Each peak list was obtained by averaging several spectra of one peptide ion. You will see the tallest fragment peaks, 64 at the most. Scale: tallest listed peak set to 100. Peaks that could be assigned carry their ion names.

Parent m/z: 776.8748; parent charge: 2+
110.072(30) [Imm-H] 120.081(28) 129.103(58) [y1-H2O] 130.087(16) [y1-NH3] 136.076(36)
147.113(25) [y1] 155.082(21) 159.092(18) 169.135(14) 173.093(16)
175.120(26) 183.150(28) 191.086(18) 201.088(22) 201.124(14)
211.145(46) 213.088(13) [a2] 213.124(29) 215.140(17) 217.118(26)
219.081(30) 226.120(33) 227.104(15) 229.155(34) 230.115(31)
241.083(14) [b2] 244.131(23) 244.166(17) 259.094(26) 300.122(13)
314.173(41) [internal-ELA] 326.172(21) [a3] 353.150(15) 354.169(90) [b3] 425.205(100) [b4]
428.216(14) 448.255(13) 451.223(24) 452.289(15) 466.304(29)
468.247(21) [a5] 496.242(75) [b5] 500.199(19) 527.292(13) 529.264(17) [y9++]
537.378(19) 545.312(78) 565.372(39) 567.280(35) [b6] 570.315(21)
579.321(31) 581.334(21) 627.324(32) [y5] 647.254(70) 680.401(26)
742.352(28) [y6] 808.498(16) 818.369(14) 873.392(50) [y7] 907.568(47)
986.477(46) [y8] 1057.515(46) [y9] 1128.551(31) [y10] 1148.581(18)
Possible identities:
1) E[Glu->pyro-Glu]ELAAALMDSHQQK [99%]
PTMs: cyclisation to pyroglutamate on E1 | Chemical formula: C65H105N19O23S | Calculated monoisotopic mass: 1551.7351 Da | Taxon: Escherichia coli | Order not fixed by the main ion series: E1-E2, S10-Q13

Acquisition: Species: Escherichia coli. MS2 fragmentation method: HCD.